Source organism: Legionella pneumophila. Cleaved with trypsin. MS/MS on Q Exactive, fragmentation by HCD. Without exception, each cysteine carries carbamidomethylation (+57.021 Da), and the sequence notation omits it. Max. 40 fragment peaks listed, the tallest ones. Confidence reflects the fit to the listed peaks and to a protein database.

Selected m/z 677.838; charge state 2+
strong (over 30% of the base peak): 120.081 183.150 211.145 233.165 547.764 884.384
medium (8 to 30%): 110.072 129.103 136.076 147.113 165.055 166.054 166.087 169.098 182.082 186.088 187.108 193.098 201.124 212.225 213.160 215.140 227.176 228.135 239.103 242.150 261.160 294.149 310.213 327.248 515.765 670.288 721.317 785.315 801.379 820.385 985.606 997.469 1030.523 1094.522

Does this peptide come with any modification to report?
Yes, namely oxidation on M10.

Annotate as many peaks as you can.
ion	m/z
y1 +K	147.113
y2 +M[Oxidation]	294.149
y5 +NFD	670.288
y6 +D	785.315
y7 +V	884.384
y8 +I	997.469
y9 +P	1094.522
y9^2	547.764
b2 +IF	261.160
y1-H2O	129.103
y6-CH4SO	721.317
y7-CH4SO	820.385
y9-CH4SO	1030.523
y9-CH4SO^2	515.765
a2	233.165
internal PIV	310.213
immonium F	120.081

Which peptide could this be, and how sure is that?
IFPIVDNFDM[Oxidation]K
Confidence: confident